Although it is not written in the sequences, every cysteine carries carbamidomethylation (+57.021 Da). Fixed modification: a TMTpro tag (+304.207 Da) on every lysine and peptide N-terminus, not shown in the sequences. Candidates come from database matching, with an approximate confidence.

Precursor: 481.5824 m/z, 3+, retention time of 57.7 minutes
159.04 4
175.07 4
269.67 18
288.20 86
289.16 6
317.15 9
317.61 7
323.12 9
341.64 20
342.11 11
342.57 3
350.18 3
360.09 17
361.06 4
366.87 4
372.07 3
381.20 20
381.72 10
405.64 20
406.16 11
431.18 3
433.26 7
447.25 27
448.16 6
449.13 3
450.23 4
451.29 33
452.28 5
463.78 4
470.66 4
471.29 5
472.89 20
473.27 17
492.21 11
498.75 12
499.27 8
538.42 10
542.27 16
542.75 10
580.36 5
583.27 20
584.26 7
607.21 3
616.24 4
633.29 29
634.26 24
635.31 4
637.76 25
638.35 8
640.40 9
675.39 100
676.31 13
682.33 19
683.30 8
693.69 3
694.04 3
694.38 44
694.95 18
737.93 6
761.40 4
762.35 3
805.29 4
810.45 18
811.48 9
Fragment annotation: 159.04 -> imm(W), 175.07 -> y1, 317.15 -> y5^2, 360.09 -> y3, 361.06 -> y3+i, 381.20 -> y6^2, 405.64 -> b4^2, 447.25 -> y4, 448.16 -> y4+i, 498.75 -> b5^2, 542.27 -> b6^2, 583.27 -> b2, 584.26 -> b2+i, 616.24 -> y5-NH3, 633.29 -> y5, 682.33 -> b3, 683.30 -> b3+i, 761.40 -> y6, 810.45 -> b4, 811.48 -> b4+i
Possible sequences:
  YDVQWSGQR (0.99)
Mass error: -1.5 ppm
Explained intensity: 30%
Bond coverage: 6 of 8
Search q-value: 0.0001
From protein: Putative secreted protein (KY5_0172, A0A291Q0G6)
Protein's organism: Streptomyces formicae

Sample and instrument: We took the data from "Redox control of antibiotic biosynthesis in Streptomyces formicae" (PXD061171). The analysed material came from Streptomyces formicae. The sample: material: whole-cell biomass; medium: SFM agar; time: 5 days growth. The digest was prepared with trypsin. Instrument and fragmentation method: Orbitrap Eclipse, CID. The fragment scans are low resolution (about ±0.5 m/z).